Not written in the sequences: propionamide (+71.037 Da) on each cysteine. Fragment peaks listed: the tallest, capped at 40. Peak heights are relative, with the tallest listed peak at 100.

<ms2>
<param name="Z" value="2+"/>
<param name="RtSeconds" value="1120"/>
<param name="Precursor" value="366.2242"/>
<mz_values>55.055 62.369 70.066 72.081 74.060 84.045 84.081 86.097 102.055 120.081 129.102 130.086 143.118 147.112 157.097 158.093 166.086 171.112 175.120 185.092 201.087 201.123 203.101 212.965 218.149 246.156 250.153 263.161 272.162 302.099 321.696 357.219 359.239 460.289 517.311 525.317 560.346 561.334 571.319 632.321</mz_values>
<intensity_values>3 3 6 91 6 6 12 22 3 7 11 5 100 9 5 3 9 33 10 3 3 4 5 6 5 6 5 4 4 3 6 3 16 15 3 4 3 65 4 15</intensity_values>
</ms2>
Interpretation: AVTTIAR
Estimated confidence: very likely
Chemical formula: C31H58N10O10; Calculated mass: 730.4337 Da; Error: +0.1 ppm; Cleavages seen: 5 of 6; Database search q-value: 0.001; Protein: Dihydropyrimidine dehydrogenase [NADP(+)] (DPYD, Q28007); Location: 777-783; Measured neutral mass: 730.434 Da
Fragment matches: V immonium = 72.08, T immonium = 74.06, L/I immonium = 86.10, a2+ = 143.12, y1-NH3+ = 158.09, b2+ = 171.11, y1+ = 175.12, TT-H2O internal = 185.09, VT internal = 201.12, TT internal = 203.10, y2+ = 246.16, b3+ = 272.16, y6-H2O++ = 321.70, prec-H2O++ = 357.22, y3+ = 359.24, y4+ = 460.29, y5+ = 561.33

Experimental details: The sample derives from Bos taurus. Sample details: strain: German Holstein; material: kidney cortex and medulla; medium: total mixed ration, 15% crude protein. Proteins were subjected to digestion with trypsin. Tandem mass spectra were obtained on Q Exactive HF.